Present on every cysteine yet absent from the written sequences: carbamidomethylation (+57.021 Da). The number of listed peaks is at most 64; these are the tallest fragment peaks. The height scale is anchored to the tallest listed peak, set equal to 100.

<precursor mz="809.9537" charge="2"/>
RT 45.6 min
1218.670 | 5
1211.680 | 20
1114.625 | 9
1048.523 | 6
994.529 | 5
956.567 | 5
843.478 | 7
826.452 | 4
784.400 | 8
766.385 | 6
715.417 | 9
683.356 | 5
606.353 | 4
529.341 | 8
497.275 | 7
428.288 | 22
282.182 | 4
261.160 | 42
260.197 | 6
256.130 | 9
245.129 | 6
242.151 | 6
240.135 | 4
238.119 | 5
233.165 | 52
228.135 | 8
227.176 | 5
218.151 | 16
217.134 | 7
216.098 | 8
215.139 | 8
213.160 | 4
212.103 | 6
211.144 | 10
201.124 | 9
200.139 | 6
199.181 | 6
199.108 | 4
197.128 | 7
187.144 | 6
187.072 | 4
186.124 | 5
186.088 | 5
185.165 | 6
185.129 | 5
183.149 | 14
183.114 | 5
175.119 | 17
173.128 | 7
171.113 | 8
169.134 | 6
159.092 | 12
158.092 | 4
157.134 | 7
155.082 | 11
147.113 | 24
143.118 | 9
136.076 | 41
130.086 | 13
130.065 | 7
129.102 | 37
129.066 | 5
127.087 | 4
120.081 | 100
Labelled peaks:
147.113 → y1 +K
218.151 → y2 +A
428.288 → y4 +PI
529.341 → y5 +T
715.417 → y6 +W
843.478 → y7 +Q
956.567 → y8 +L
1114.625 → y10 +GT
1211.680 → y11 +P
606.353 → y11++
261.160 → b2 +FL
129.102 → y1-H2O
130.086 → y1-NH3
200.139 → y2-H2O
201.124 → y2-NH3
826.452 → y7-NH3
233.165 → a2
127.087 → int. PG-CO
155.082 → int. PG
157.134 → int. IA-CO
171.113 → int. TP-CO
183.149 → int. PI-CO
185.129 → int. IA
187.144 → int. TL-CO
197.128 → int. TL-H2O
199.108 → int. TP
211.144 → int. PI
215.139 → int. TL
217.134 → int. FP-CO
238.119 → int. PGT-H2O
242.151 → int. LQ
245.129 → int. FP
256.130 → int. PGT
282.182 → int. PIA
497.275 → int. PGTLQ
683.356 → int. PGTLQW
120.081 → Imm-F
159.092 → Imm-W
Ranking:
  FLFPGTLQWTPIAK (near certain, 99%)
Molecular formula: C81H119N17O18 | Monoisotopic mass: 1617.8919 Da | Error: +0.6 ppm | Matched intensity: 73% | Measured neutral mass: 1617.893 Da | Order not fixed by the main ion series: F1-L2, G5-T6, P11-I12

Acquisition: Digested with trypsin. The instrument in this experiment was Q Exactive HF; ions were fragmented by HCD.